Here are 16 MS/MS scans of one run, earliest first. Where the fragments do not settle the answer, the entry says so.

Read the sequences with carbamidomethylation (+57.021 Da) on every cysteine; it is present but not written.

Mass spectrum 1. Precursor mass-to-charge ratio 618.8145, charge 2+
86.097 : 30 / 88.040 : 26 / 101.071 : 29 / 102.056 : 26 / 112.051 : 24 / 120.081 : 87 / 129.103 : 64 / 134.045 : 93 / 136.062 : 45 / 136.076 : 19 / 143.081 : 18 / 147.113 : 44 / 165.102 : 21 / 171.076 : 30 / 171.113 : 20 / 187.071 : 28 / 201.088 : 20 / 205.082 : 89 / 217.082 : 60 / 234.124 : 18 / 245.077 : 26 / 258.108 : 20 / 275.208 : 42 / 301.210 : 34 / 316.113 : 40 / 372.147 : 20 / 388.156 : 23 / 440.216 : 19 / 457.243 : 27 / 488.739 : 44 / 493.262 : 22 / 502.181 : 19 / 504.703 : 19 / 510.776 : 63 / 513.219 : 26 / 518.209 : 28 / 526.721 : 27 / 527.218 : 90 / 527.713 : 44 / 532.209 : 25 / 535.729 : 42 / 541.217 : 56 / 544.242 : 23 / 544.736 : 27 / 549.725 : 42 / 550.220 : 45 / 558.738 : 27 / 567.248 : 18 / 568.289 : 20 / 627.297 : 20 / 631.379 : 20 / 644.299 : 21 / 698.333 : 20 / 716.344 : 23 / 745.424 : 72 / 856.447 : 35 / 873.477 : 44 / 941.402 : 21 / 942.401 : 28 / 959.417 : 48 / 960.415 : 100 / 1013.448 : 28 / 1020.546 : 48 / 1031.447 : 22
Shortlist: unknown
Measured neutral mass: 1235.614 Da

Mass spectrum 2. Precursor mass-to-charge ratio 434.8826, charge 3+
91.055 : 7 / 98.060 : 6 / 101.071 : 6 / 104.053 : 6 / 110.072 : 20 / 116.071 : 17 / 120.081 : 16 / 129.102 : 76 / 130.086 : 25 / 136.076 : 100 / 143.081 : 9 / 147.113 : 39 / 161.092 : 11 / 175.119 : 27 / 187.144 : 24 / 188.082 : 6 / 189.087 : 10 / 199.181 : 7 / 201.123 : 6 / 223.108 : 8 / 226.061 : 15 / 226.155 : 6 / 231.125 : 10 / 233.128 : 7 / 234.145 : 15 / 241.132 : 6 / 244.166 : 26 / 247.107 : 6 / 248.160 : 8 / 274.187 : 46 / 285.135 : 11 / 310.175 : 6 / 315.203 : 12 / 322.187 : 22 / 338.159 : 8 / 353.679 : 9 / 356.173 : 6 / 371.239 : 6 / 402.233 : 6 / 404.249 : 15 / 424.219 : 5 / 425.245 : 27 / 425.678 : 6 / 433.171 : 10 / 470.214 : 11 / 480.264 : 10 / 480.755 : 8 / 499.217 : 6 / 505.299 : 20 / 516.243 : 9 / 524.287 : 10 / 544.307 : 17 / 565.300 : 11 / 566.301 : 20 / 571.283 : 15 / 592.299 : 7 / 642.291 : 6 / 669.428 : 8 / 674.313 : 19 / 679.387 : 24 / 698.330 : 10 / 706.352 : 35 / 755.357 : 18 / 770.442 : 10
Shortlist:
1. SKDNAISYNYK (prob. 95%)
Calculated monoisotopic mass: 1301.6252 Da | Mass error: +0.6 ppm | Intensity explained: 30% | Measured neutral mass: 1301.626 Da
Ions assigned:
m/z 129.102: y1-18
m/z 130.086: y1-17
m/z 136.076: Y immonium
m/z 147.113: y1
m/z 223.108: b4^2
m/z 310.175: y2
m/z 424.219: y3
m/z 499.217: b5-17
m/z 516.243: b5
m/z 674.313: y5

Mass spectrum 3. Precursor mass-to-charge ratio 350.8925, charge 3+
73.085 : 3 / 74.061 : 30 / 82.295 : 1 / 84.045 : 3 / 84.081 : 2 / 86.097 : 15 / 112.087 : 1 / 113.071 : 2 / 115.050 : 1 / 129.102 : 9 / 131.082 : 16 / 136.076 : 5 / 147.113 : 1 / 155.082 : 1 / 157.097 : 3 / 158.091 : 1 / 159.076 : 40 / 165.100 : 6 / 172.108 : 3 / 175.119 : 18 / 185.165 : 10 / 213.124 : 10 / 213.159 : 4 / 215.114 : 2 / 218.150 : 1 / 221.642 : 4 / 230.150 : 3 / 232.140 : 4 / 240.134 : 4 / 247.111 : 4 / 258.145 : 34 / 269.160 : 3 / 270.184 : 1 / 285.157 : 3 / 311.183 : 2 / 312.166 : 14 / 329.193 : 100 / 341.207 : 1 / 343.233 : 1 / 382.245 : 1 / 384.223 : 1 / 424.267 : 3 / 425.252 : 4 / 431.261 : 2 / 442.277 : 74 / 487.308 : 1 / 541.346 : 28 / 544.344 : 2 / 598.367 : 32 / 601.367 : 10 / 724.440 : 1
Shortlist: no reliable match
Measured neutral mass: 1049.656 Da
Part of the spectrum fits: TGVLPGR (2+), giving b2 159.076, y1 175.119, y2 232.140, b3 258.145, y3 329.193, y4 442.277, y5 541.346, y6 598.367

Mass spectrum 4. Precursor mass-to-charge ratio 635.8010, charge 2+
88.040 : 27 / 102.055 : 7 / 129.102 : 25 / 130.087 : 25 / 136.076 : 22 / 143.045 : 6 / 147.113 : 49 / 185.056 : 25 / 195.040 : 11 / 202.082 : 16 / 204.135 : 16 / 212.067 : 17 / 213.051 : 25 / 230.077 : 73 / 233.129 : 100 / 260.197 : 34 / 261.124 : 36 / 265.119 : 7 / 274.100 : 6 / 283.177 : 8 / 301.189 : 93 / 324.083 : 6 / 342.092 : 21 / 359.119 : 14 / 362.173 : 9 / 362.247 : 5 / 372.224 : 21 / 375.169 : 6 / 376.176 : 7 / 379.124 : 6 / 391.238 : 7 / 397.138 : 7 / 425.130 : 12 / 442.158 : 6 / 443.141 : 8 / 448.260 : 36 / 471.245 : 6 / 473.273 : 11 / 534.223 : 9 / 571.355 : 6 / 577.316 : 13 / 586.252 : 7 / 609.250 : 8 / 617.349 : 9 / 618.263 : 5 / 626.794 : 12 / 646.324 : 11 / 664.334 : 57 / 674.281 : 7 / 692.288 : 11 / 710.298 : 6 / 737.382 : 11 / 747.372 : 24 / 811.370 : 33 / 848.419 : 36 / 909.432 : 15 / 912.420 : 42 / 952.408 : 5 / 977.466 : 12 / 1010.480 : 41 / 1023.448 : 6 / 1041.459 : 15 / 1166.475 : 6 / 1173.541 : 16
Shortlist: no peptide assigned
Measured neutral mass: 1269.587 Da
Part of the spectrum fits: DNETM[+15.9949]SEGMIK (2+), giving y1 147.113, b2 230.077, y2 260.197, b3 359.119, y3 391.238, y4 448.260, y6 664.334, y7 811.370, y8 912.420, y9 1041.459

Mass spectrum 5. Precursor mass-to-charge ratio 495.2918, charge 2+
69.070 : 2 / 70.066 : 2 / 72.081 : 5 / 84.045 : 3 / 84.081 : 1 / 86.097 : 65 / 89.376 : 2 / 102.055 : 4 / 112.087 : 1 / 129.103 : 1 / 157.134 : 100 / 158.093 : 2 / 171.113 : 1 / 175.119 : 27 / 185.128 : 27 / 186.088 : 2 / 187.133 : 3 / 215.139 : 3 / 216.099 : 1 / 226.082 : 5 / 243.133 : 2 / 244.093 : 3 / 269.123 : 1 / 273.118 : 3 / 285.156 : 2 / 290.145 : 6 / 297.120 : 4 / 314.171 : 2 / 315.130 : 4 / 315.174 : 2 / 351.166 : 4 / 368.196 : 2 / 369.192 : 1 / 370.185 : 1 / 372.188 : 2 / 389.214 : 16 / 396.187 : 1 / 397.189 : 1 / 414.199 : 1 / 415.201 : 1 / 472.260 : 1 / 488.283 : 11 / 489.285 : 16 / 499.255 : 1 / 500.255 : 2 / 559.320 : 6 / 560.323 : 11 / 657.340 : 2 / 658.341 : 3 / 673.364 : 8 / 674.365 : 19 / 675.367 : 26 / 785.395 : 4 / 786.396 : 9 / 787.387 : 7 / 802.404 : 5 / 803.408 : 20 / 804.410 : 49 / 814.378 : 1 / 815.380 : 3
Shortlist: no confident match
Measured neutral mass: 988.569 Da
Part of the spectrum fits: AIENAVVDR (2+), giving y1 175.119, b2 185.128, y2 290.145, b3 314.171, y3 389.214, y4 488.283, y5 559.320, y6 673.364, y7 802.404

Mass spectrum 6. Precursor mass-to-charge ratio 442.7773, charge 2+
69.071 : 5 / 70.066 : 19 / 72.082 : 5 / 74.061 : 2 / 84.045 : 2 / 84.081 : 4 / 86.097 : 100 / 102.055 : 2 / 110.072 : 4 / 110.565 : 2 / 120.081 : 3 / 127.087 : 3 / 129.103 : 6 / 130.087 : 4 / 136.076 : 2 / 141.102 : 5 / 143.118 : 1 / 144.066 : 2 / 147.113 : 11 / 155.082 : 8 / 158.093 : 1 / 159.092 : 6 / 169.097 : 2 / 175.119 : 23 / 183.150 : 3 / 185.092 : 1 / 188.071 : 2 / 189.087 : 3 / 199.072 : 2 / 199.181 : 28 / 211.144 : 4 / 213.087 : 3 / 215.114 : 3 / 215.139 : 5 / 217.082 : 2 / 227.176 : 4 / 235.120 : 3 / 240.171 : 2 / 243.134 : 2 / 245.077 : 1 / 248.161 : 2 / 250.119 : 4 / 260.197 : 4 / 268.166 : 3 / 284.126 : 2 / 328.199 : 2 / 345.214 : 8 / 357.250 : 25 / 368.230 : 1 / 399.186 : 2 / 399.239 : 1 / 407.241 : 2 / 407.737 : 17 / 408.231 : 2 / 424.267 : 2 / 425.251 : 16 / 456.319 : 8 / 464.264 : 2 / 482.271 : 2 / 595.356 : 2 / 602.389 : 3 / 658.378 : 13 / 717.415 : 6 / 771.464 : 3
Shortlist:
1. IISDVPLK (prob. 95%)
Calculated monoisotopic mass: 883.5379 Da | Mass error: +2.5 ppm | Intensity explained: 58% | Measured neutral mass: 883.540 Da
Ions assigned:
m/z 70.066: P immonium
m/z 72.082: V immonium
m/z 84.081: K-17 immonium
m/z 86.097: L/I immonium
m/z 129.103: y1-18
m/z 130.087: y1-17
m/z 147.113: y1
m/z 183.150: PL-28 internal
m/z 199.181: a2
m/z 211.144: PL internal
m/z 227.176: b2
m/z 260.197: y2
m/z 357.250: y3
m/z 399.186: SDVP internal
m/z 456.319: y4
m/z 658.378: y6
m/z 771.464: y7

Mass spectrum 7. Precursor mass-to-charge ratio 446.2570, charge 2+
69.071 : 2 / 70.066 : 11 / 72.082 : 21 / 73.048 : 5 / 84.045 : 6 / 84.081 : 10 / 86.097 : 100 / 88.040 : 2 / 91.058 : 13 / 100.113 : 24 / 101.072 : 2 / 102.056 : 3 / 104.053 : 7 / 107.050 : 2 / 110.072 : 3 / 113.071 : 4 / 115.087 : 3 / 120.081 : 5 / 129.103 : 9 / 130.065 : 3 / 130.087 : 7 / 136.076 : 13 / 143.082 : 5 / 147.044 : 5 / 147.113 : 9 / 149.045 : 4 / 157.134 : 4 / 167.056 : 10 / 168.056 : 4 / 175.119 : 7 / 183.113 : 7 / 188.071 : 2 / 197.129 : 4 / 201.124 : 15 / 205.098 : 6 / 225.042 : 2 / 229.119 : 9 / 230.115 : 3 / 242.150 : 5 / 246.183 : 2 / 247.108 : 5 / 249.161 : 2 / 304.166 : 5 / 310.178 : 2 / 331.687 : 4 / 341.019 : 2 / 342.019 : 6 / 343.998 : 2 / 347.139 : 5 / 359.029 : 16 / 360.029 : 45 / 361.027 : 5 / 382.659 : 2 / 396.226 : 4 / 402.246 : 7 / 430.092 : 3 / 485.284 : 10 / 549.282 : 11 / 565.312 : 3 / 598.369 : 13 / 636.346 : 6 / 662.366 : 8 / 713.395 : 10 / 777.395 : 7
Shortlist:
1. AAIANYLR (prob. 40%)
2. something else (prob. 60%)
Measured neutral mass: 890.499 Da
Ions assigned:
m/z 86.097: L/I immonium
m/z 115.087: a2
m/z 136.076: Y immonium
m/z 143.082: b2
m/z 175.119: y1
m/z 565.312: y4
m/z 636.346: y5
Likely co-fragmented peptide: LDIM[+15.9949]NLR (2+), giving b2 229.119, y3 402.246, y4 549.282, y5 662.366, y6 777.395

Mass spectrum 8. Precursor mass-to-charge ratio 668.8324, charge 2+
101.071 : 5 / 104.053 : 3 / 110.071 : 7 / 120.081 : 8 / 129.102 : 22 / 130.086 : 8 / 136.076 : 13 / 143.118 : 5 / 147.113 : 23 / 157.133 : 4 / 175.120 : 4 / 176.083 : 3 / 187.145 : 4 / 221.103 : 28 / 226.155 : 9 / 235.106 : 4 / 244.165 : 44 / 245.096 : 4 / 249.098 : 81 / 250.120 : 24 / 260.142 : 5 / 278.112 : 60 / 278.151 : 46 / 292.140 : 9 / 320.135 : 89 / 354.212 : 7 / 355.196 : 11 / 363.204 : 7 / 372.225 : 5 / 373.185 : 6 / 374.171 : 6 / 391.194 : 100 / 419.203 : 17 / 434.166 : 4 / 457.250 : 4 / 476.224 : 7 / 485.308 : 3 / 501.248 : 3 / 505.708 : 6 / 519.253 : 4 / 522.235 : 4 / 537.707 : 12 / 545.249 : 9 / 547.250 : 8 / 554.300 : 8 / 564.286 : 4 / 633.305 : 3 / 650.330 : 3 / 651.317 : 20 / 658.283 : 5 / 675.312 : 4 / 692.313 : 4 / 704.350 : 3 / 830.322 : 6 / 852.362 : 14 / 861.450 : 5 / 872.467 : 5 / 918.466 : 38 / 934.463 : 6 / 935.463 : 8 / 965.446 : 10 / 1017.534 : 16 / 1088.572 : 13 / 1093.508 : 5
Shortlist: no peptide assigned
Measured neutral mass: 1335.650 Da

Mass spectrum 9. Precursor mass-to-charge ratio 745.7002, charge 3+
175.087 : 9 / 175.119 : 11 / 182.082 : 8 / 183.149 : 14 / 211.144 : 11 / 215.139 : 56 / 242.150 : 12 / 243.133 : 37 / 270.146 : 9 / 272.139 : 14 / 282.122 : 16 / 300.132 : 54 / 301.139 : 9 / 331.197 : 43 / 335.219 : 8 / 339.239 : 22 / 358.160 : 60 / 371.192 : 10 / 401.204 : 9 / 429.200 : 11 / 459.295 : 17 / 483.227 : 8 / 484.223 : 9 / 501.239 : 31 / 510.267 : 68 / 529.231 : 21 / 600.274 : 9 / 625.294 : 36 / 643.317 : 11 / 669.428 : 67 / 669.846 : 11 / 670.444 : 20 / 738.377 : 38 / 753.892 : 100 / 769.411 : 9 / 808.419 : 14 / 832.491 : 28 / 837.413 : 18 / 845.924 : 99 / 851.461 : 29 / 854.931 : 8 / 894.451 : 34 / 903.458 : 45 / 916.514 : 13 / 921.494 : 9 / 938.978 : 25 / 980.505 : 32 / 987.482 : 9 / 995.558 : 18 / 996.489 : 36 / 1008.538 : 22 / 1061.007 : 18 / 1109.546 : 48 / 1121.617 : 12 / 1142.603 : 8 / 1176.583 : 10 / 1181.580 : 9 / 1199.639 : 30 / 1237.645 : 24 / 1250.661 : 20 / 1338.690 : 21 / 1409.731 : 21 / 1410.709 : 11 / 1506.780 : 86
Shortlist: not identified
Measured neutral mass: 2234.079 Da
Part of the spectrum fits: IGYDDNGNSVGFYYPIKPSK (3+), giving y3 331.197, y4 459.295, y6 669.428, y7 832.491, y8 995.558, y10 1199.639

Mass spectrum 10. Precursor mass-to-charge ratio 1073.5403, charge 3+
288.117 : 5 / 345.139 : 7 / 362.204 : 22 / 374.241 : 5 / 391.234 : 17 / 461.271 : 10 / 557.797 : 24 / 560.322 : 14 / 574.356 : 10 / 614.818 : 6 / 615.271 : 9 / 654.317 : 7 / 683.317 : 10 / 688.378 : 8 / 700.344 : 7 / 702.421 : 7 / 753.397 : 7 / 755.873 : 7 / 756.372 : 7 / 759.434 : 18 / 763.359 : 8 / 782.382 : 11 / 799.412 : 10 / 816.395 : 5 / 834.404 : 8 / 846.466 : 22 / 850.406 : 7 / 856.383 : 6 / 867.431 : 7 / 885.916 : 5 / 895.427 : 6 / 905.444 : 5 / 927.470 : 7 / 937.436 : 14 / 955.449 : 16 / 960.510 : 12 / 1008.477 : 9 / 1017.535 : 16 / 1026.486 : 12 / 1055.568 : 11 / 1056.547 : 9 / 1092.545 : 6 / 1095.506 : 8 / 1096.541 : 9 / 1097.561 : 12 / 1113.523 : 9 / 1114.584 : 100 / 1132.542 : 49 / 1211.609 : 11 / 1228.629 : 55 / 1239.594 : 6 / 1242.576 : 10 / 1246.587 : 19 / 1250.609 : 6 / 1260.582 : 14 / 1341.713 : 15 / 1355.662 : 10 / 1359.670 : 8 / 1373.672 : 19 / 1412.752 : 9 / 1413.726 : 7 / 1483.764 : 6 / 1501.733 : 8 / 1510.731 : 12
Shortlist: unknown
Measured neutral mass: 3217.599 Da

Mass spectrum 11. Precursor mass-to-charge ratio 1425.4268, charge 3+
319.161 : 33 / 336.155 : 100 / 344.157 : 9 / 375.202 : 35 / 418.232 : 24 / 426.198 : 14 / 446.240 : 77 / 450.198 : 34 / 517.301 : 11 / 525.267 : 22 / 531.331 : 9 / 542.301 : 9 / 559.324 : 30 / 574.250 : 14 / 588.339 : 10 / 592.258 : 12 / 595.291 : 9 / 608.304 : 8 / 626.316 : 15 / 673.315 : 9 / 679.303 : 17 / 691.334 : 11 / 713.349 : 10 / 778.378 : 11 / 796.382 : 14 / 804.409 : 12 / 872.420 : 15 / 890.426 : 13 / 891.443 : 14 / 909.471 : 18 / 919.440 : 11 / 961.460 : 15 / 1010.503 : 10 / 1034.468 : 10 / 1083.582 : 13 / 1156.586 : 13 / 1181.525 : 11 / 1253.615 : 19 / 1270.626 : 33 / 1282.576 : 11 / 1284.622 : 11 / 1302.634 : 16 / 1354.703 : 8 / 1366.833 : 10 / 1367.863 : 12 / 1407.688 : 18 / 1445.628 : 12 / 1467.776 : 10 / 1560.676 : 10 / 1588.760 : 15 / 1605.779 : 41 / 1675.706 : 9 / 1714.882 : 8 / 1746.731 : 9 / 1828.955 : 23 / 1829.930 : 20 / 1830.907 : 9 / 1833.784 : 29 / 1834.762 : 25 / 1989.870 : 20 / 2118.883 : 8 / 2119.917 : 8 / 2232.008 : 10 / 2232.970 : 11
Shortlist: not identified
Measured neutral mass: 4273.259 Da

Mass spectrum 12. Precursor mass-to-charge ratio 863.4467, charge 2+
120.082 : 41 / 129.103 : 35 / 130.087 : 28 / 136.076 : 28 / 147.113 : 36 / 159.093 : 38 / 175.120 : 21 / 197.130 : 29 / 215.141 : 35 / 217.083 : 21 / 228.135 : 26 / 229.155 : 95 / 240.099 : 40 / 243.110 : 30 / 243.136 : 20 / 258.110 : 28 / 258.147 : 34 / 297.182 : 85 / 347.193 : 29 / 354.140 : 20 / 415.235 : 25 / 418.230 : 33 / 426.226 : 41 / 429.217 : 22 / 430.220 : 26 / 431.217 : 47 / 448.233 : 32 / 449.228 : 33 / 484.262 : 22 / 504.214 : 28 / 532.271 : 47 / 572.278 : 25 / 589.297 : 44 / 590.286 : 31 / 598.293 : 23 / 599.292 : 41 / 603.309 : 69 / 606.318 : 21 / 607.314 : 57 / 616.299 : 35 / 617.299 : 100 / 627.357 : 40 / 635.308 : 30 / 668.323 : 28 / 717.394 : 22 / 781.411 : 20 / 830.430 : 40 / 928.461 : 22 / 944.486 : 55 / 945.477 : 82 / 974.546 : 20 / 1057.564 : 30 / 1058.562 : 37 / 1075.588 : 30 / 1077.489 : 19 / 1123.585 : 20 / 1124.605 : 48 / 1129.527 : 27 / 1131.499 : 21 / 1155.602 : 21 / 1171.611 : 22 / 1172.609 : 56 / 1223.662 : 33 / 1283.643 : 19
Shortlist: no confident match
Measured neutral mass: 1724.879 Da

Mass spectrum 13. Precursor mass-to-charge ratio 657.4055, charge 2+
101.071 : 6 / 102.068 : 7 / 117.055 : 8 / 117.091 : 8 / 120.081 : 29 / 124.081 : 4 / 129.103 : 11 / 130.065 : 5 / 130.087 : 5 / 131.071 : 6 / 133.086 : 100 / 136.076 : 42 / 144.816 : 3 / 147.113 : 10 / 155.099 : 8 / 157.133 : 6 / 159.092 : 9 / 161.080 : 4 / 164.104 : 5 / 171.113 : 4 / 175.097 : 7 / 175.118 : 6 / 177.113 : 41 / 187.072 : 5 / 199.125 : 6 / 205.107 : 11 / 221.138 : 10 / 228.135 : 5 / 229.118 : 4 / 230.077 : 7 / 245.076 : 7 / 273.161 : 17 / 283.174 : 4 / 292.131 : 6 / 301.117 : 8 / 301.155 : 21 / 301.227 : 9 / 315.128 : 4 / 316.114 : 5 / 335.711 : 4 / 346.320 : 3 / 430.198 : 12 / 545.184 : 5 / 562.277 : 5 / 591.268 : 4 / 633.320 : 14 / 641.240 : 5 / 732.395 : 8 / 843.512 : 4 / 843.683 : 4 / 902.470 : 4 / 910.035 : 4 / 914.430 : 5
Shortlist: not identified
Measured neutral mass: 1312.796 Da

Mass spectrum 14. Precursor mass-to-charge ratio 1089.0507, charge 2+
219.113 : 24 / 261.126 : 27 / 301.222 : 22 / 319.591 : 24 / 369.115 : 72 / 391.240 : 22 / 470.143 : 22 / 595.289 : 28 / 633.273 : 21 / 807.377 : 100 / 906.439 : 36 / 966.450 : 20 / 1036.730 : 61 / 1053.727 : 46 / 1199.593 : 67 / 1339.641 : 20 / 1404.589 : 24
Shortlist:
1. FAILGDQGINELVPDDFWK (prob. 60%)
2. something else (prob. 40%)
Measured neutral mass: 2176.087 Da
Ions assigned:
m/z 219.113: b2
m/z 595.289: y4
m/z 807.377: y6
m/z 906.439: y7

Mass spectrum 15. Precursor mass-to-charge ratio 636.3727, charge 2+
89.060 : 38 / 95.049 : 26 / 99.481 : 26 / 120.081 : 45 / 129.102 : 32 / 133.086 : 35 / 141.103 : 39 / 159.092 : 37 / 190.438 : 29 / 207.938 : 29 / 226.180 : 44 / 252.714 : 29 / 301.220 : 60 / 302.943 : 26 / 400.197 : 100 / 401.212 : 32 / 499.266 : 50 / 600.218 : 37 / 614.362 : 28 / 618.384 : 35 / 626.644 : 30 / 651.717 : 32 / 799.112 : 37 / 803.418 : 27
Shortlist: not identified
Measured neutral mass: 1270.731 Da

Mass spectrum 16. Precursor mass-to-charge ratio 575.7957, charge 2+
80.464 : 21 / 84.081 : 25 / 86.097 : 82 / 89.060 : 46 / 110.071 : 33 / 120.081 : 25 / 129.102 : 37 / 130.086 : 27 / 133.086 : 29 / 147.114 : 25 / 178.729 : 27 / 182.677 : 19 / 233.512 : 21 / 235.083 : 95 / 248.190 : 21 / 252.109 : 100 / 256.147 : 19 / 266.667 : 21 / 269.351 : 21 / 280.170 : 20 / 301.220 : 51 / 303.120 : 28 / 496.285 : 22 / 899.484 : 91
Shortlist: none found
Measured neutral mass: 1149.577 Da

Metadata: Taxon: Segatella baroniae B14. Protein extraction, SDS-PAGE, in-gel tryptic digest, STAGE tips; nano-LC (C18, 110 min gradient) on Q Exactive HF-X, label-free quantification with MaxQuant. The sample: strain: B14; material: cells; medium: M2-B. Proteins were digested with trypsin. The fragmentation method was HCD.